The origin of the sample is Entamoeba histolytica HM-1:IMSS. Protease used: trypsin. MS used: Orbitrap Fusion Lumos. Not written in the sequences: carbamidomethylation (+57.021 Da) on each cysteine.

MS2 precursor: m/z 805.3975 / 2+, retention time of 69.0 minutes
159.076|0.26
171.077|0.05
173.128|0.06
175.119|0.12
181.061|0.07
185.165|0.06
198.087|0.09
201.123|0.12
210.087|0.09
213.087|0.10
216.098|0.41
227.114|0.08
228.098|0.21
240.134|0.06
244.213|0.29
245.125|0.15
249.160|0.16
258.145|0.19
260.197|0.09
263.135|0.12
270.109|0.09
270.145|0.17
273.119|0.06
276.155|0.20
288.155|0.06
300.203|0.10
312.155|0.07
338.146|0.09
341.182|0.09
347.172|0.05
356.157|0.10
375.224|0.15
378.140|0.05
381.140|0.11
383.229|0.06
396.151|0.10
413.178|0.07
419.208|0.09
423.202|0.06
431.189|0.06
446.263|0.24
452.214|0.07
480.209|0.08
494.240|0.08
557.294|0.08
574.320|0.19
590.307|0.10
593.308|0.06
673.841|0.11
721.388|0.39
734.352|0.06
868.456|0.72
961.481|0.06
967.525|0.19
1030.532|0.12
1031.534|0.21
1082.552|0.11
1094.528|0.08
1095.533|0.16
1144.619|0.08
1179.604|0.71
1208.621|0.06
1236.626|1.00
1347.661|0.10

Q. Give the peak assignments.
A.
y2 +EK 276.16
y3 +V 375.22
y4 +A 446.26
y5 +Q 574.32
y6 +F 721.39
y7 +F 868.46
y8 +V 967.53
y9 +D 1082.55
y10 +P 1179.60
y10++ 590.31
y11 +G 1236.63
b2 +GT 159.08
b5 +SQG 431.19
y2-H2O 258.15
y5-NH3 557.29
y12-NH3 1347.66
y12-H2O++ 673.84
b3-H2O 228.10
b4-H2O 356.16
b5-H2O 413.18
int SQ-H2O 198.09
int PD 213.09
int SQ 216.10
int GPD 270.11
int SQG 273.12
int PDV 312.16
int FQA 347.17
int FFQ 423.20
int FFQA 494.24
int PDVFFQ 734.35

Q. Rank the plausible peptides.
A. GTSQGPDVFFQAVEK
Certainty: almost certain
Other contenders: none

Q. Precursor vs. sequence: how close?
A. Against the calculated m/z of 805.3965, the error is +1.3 ppm.

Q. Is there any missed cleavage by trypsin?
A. Missed cleavages: none.

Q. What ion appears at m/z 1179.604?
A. The peak at m/z 1179.604 belongs to y10, i.e. the last 10 residues (PDVFFQAVEK), charge 1+.